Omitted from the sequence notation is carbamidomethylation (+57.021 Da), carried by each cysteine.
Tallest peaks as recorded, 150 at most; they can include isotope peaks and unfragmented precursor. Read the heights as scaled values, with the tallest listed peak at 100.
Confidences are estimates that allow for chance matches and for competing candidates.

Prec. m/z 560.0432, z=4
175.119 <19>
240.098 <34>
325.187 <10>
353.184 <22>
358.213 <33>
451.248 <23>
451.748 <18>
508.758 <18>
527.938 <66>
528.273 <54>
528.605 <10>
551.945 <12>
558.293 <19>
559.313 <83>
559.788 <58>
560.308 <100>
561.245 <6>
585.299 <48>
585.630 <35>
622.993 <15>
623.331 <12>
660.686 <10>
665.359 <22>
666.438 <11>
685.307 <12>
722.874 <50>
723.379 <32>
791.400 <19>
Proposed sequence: EQLLTAHDTLVDADEAAIRR
Posterior probability: 99%
Modified residues: none | Elemental formula: C94H157N29O34 | Monoisotopic mass: 2236.1448 Da | Precursor error: -0.5 ppm | Share of listed intensity explained: 66% | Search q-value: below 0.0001 | Order not shown by the fragments: E1-Q2, T5-A6, T9-L10, A13-D14, E15-R19
Labelled peaks: 175.119 = y1, 358.213 = y6^2, 451.248 = y8^2, 508.758 = y9^2, 558.293 = y10^2, 665.359 = y12^2, 722.874 = y13^2, 791.400 = y14^2, 527.938 = y14^3, 585.299 = y16^3, 622.993 = y17^3, 660.686 = y18^3, 240.098 = b2-H2O, 353.184 = b3-H2O, 451.748 = y8^2 isotope, 528.273 = y14^3 isotope, 528.605 = y14^3 2nd isotope, 585.630 = y16^3 isotope, 623.331 = y17^3 isotope, 723.379 = y13^2 isotope

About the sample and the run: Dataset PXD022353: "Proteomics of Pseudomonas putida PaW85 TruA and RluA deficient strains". The sample under study is from Pseudomonas putida KT2440. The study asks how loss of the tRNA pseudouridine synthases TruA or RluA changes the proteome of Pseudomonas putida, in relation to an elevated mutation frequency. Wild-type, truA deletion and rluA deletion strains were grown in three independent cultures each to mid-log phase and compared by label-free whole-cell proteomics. Sample details: strain: PaW85 (KT2440 isogenic); material: whole cells; genotype: wild type; medium: M9 glucose + casamino acids; time: mid-log phase. Protein digestion was performed with trypsin. The experiment used LTQ Orbitrap XL as its mass spectrometer.